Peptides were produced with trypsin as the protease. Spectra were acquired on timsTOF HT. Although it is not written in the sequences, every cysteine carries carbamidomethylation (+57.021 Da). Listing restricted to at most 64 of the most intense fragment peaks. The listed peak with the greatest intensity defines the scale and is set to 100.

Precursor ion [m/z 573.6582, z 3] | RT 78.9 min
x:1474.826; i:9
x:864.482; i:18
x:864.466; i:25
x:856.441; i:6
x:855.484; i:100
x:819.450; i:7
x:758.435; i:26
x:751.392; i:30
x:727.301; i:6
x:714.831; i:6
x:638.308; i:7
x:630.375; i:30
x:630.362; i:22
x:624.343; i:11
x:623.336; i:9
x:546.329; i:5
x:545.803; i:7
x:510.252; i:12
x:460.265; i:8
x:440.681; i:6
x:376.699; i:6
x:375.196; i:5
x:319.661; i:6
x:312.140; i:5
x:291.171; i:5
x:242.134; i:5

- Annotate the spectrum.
  460.265 -> y3+, 630.375 -> y5+, 758.435 -> y6+, 855.484 -> y7+, 1474.826 -> y13+, 510.252 -> b5+, 623.336 -> b6+, 751.392 -> b7+, 864.482 -> b8+, 630.362 -> b12++

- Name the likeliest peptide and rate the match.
  IMGHAIQLPQGLWVR
Match probability: 99%